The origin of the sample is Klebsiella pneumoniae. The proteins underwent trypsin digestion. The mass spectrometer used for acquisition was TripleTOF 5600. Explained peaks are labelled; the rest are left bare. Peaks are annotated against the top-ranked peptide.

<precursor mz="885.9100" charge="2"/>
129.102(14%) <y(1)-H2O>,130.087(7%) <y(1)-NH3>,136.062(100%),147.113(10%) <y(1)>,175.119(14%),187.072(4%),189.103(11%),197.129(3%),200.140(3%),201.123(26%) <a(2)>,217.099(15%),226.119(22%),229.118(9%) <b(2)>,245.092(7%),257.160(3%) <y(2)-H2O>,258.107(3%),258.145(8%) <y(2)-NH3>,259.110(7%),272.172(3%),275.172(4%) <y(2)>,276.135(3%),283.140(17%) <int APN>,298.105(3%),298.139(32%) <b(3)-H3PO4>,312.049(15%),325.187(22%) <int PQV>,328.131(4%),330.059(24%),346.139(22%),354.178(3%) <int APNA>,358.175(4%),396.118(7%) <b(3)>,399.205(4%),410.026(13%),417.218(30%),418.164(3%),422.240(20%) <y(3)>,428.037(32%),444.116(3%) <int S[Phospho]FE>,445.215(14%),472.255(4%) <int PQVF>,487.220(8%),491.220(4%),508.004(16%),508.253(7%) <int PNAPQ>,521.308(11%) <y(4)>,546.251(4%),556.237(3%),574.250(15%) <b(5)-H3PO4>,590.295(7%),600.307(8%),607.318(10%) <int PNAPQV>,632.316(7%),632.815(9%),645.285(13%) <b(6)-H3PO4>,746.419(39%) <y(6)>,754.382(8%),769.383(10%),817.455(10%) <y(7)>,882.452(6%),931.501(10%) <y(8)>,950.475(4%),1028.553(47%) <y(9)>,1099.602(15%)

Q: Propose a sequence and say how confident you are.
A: {"DIS[Phospho]FEAPNAPQVFQK": 0.99}

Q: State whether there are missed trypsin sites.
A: There are none.

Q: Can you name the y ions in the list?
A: y1, y2, y3, y4, y6, y7, y8 and y9.